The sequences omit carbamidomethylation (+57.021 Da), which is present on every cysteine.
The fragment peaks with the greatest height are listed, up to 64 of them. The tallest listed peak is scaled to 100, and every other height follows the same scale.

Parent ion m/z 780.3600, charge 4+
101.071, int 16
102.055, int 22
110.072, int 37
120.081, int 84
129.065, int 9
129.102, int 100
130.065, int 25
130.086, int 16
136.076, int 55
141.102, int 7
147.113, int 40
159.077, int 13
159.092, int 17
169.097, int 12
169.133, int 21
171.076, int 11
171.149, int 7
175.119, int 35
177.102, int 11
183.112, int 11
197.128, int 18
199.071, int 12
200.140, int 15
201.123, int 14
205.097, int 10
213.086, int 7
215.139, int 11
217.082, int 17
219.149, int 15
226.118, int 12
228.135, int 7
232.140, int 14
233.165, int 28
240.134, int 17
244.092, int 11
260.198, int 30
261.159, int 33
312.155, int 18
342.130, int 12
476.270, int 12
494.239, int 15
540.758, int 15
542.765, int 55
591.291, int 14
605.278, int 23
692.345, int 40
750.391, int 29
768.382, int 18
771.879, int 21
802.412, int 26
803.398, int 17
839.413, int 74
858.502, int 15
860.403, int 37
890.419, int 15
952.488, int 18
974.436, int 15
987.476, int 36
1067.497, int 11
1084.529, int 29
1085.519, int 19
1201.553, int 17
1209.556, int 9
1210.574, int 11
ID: NKEQHLSENEPVDTN[Deamidated]SDNNLFTDTDLK (long shot, 25%); NKEQHLSENEPVDTNSDNNLFTDTDLK isolated at M+1 (long shot, 25%); NKEQHLSENEPVDTNSDN[Deamidated]NLFTDTDLK (long shot, 20%); NKEQHLSENEPVDTNSDNN[Deamidated]LFTDTDLK (long shot, 20%)
Protein match: Nibrin (NBN, O60934)
Organism: Homo sapiens
Annotation, taking the likeliest candidate: Imm-Q 101.071 | Imm-E 102.055 | Imm-H 110.072 | Imm-F 120.081 | y(1)-18 129.102 | y(1)-17 130.086 | y(1) 147.113 | b(2)-17 226.118 | y(2) 260.198 | internal PVD 312.155 | y(4) 476.270 | b(9)^2 540.758 | y(5) 591.291 | b(10)^2 605.278 | y(6) 692.345 | b(6) 750.391 | y(7) 839.413 | y(8) 952.488 | b(10) 1209.556

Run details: The sample analysed here came from Homo sapiens. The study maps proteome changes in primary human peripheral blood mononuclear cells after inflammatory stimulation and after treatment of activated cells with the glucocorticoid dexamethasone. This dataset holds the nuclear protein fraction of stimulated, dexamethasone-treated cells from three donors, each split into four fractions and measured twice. Experimental condition: material: peripheral blood mononuclear cells; treatment: inflammatory stimulation plus dexamethasone; extract: nuclear proteins; method: Q Exactive LC-MS/MS. Proteins were proteolysed with trypsin. Frag. method: HCD.